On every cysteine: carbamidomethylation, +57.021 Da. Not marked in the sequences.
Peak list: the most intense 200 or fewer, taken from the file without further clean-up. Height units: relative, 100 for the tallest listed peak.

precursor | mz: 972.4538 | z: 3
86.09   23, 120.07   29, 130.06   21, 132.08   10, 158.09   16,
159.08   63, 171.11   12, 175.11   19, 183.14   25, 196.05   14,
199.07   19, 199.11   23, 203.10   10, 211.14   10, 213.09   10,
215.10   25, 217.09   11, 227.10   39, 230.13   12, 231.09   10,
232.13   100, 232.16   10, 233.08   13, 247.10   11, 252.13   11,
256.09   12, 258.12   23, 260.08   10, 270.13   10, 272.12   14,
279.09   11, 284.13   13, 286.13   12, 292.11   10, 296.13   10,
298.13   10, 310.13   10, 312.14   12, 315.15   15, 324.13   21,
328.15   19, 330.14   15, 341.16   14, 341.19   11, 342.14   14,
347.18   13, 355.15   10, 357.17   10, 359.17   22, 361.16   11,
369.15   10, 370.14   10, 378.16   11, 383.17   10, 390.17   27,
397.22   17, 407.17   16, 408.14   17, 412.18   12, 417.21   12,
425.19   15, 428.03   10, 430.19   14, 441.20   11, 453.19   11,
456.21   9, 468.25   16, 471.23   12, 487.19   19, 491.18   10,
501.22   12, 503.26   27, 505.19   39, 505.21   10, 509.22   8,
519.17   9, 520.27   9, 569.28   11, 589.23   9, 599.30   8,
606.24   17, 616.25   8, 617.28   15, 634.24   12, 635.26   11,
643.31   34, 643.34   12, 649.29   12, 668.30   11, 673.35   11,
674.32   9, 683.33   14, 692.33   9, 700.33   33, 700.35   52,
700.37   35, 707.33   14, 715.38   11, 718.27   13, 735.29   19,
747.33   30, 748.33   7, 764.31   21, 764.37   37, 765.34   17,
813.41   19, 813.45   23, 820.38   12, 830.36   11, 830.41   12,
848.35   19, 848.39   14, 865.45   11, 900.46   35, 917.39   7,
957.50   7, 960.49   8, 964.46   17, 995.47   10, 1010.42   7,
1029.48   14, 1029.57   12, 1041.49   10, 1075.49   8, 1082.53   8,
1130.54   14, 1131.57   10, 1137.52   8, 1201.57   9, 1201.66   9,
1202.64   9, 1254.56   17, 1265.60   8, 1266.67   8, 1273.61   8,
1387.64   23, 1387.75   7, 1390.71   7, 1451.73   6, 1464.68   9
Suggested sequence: TPEYDELFSGDPIWATESIGGM(ox)GVDGR
Probability correct: 0.90
Competing matches: none in contention
PTMs: oxidation on M22
Precursor mass error: +14.7 ppm
Intensity explained: 14%
Observed mass: 2914.340 Da
Peak annotations:
m/z 503.26: y5
m/z 252.13: y5^2
m/z 707.33: y7
m/z 964.46: y10
m/z 1265.60: y13
m/z 199.11: b2
m/z 328.15: b3
m/z 606.24: b5
m/z 735.29: b6
m/z 1464.68: b13
m/z 158.09: y1-NH3
m/z 330.14: y3-NH3
m/z 747.33: y8-NH3
m/z 900.46: y10-CH4SO
m/z 1075.49: y11-H2O
m/z 1130.54: y12-CH4SO
m/z 310.13: b3-H2O
m/z 830.36: b7-H2O
m/z 748.33: y8-NH3+i

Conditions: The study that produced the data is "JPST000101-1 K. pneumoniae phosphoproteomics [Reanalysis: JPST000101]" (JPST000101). Organism(s): Klebsiella pneumoniae. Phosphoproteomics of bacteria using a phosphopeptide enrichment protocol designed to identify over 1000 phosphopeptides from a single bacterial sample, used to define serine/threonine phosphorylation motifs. Recorded for this sample: extract: phosphopeptide enrichment. Cleaved with trypsin. Source instrument: TripleTOF 5600.